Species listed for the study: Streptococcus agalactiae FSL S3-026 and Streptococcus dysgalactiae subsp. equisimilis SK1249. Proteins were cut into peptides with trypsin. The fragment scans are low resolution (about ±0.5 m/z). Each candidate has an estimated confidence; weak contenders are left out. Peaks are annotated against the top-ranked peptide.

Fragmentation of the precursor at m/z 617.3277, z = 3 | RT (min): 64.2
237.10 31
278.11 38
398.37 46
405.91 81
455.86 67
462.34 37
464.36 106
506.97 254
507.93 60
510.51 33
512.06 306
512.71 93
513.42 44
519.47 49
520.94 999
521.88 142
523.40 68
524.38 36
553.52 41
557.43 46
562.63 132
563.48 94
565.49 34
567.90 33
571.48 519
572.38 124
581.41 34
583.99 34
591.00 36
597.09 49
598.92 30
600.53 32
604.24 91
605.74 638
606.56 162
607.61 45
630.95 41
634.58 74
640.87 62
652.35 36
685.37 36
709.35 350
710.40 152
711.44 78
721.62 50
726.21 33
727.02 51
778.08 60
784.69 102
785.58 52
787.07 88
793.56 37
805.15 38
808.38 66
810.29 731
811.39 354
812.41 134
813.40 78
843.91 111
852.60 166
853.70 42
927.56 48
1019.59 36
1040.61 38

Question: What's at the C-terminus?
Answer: Residue: lysine (K).

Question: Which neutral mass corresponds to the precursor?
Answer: Computed: 1848.961 Da. Method: (m/z − 1.00728) × 3.

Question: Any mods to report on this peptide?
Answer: No, none to report.

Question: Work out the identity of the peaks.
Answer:
mz,ion
520.94,b9²⁺
810.29,y7
571.48,b10²⁺
811.39,y7+i
709.35,y6
852.60,b15²⁺
710.40,y6+i
562.63,b10-H2O²⁺ or b10-NH3²⁺
843.91,b15-NH3²⁺ or b15-H2O²⁺
464.36,b8²⁺
784.69,y14-H2O²⁺
787.07,b14²⁺
405.91,y7²⁺
519.47,y9²⁺
927.56,b8
1040.61,b9
278.11,y2
462.34,y8²⁺
652.35,y5
685.37,b6
237.10,a2

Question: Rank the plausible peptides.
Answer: TYGHIIQNLTGNFIMK
Posterior probability: 0.99

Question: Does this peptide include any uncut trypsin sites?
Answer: There are none.

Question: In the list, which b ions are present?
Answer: b6, b8, b9, b10, b14 and b15.

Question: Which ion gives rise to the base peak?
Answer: The ion observed at m/z 520.94 is b9²⁺. It represents the first 9 residues (TYGHIIQNL), charge 2+.

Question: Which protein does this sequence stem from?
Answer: Predicted membrane protein (NCTC8185_01131, A0A837KXQ9, Streptococcus agalactiae), residues 377 to 392; number of other genes with the same peptide: 4.